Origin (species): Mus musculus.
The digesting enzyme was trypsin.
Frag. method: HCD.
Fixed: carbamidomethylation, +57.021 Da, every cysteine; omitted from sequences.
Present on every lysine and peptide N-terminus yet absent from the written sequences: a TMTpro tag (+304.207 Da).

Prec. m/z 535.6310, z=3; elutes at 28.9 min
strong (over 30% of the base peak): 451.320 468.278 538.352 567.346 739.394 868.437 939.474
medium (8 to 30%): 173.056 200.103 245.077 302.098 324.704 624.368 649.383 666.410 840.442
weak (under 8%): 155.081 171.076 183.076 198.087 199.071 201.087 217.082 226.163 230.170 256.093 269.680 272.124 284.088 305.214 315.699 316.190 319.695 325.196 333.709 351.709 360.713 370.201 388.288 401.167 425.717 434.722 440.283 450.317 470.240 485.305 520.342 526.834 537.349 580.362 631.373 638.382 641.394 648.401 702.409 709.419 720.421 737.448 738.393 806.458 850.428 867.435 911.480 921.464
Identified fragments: 451.320 = y1, 226.163 = y1(2+), 538.352 = y2, 269.680 = y2(2+), 666.410 = y3, 333.709 = y3(2+), 737.448 = y4, 468.278 = b1, 567.346 = b2, 624.368 = b3, 739.394 = b4, 868.437 = b5, 939.474 = b6, 520.342 = y2-H2O, 648.401 = y3-H2O, 649.383 = y3-NH3, 324.704 = y3-H2O(2+), 325.196 = y3-NH3(2+), 720.421 = y4-NH3, 360.713 = y4-NH3(2+), 850.428 = b5-H2O, 921.464 = b6-H2O, 440.283 = a1, 840.442 = a5, 911.480 = a6, 173.056 = internal-GD, 183.076 = internal-EA-H2O, 200.103 = internal-AQ, 201.087 = internal-EA, 217.082 = internal-DE-CO, 245.077 = internal-DE, 272.124 = internal-VGD, 284.088 = internal-GDE-H2O, 302.098 = internal-GDE, 401.167 = internal-VGDE, 305.214 = cleaved tag
Best candidate: YVGDEAQSK
Confidence: secure
Modifications: only the fixed ones | Chemical formula: C58[13C]14H115N13[15N]4O23 | Intensity explained: 86% | Bond coverage: 8 of 8 | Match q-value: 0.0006 | Order not fixed by the main ion series: none